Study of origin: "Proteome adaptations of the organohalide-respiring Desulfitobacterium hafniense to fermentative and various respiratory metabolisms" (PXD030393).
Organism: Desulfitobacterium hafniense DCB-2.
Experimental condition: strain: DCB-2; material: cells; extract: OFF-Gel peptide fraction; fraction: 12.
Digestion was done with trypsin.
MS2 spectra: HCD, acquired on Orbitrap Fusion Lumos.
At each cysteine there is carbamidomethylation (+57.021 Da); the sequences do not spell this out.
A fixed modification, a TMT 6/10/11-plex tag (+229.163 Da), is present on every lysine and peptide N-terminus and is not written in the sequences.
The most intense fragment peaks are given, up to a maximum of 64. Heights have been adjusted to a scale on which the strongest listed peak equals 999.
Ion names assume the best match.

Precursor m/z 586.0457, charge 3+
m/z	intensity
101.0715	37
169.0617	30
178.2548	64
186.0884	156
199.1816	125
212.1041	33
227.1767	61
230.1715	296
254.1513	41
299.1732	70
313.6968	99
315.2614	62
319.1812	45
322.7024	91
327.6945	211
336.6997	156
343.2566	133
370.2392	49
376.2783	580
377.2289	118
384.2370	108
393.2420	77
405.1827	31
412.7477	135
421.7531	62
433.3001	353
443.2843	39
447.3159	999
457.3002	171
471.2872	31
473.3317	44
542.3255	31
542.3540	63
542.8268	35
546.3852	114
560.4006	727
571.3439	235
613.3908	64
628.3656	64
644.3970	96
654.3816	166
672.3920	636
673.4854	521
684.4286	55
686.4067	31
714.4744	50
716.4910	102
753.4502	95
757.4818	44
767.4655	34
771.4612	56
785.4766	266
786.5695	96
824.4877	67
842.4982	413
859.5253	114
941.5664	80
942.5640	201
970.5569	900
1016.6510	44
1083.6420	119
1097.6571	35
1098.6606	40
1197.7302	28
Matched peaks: y1 +K at 376.28, y2 +A at 447.32, y3 +L at 560.40, y4 +L at 673.49, y5 +I at 786.57, b1 +I at 343.26, b2 +N at 457.30, b3 +N at 571.34, b4 +T at 672.39, b5 +L at 785.48, b6 +G at 842.50, b7 +Q at 970.56, b8 +I at 1083.64, b4-H2O at 654.38, b5-H2O at 767.47, b6-H2O at 824.49, a1 at 315.26, a4 at 644.40, a5 at 757.48, a7 at 942.56, internal GQ at 186.09, internal IL-CO at 199.18, internal IL at 227.18, internal LGQ at 299.17, Imm-Q at 101.07, whole tag at 230.17
Best match: INNTLGQILLAK (firm, 99%)
Formula: C74[13C]8H144N18[15N]2O21 | Theoretical neutral mass: 1755.1024 Da | Error: +7.3 ppm | Share of listed intensity explained: 71% | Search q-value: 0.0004 | From protein: Tryptophan synthase beta chain (trpB, B8FVH6) | Location: 95-106 | Measured neutral mass: 1755.115 Da | Order not fixed by the main ion series: none